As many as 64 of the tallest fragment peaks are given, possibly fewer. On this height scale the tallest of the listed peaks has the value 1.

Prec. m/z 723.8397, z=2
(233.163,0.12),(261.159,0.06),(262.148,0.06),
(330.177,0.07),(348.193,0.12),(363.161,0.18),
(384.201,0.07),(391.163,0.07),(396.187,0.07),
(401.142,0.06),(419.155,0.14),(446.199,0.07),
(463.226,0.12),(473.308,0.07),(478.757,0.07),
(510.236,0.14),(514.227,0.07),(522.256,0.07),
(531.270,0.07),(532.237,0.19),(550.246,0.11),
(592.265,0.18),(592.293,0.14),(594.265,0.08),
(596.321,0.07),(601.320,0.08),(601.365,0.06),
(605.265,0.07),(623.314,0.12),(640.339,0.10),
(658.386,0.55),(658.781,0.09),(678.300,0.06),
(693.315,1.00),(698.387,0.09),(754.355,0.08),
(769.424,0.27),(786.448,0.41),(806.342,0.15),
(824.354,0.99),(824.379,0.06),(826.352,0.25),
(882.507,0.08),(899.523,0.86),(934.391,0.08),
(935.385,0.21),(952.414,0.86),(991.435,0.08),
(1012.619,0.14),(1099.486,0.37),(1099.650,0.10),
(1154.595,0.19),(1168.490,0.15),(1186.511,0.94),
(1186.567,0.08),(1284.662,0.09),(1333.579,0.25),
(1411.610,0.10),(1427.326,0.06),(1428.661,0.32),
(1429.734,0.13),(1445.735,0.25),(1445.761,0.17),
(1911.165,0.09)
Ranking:
1. LFSFQMTENSSR, probability 0.99
Mods: none | Calculated mass: 1445.6609 Da | Explained intensity: 51% | Bond coverage: 9 of 11 | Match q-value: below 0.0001 | Measured neutral mass: 1445.665 Da | Order taken from the database: N9-S10, S11-R12
Marked peaks: 233.163 = a2, 261.159 = b2, 262.148 = y2, 330.177 = b3-H2O, 348.193 = b3, 446.199 = y4-NH3, 463.226 = y4, 510.236 = int. FSFQ, 550.246 = y9²⁺, 592.265 = y5, 623.314 = b5, 658.781 = y11-NH3²⁺, 693.315 = y6, 754.355 = b6, 806.342 = y7-H2O, 824.354 = y7, 934.391 = y8-H2O, 935.385 = y8-NH3, 952.414 = y8, 1099.486 = y9, 1168.490 = b10-NH3, 1186.511 = y10, 1333.579 = y11

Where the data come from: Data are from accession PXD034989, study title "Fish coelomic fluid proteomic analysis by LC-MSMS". Cleavage enzyme: trypsin. Tandem mass spectra were obtained on timsTOF Pro.